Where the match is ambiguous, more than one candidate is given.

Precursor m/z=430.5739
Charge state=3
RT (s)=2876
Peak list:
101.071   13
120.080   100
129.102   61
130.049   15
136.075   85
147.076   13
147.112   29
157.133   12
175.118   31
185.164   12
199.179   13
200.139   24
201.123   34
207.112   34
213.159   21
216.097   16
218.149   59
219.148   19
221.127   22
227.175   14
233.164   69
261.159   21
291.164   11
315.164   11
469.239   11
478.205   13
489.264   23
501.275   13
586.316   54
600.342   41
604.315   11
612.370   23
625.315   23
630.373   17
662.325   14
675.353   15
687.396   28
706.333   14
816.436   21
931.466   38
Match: LLSQVYPPTSGK
Confidence: probable, 90%
Competing matches: none
Precursor error: -2.2 ppm
Cleavages seen: 5 of 11
Protein: Lipopolysaccharide/O-antigen transport protein (VC_0247, Q9KVA2)
Observed mass: 1288.700 Da
Residues whose order the peaks leave open: S3-Y6, P8-T9, S10-G11
Fragment assignments:
  101.07 immonium Q
  129.10 y1-18
  136.08 immonium Y
  147.11 y1
  199.18 a2
  227.18 b2
  291.16 y3
  315.16 internal-SQV
  489.26 y5
  586.32 y6

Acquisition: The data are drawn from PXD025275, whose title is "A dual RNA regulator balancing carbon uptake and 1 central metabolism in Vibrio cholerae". The sample derives from Vibrio cholerae O1 biovar El Tor str. N16961. Sample details: material: cell lysate immunoprecipitate; genotype: wild type with SPA-tagged vcdP over-expression plasmid; treatment: anti-FLAG pull-down; medium: LB; time: mid-log phase. Cleavage enzyme: trypsin. The fragmentation method was HCD, and the measurements were made on Q Exactive Plus.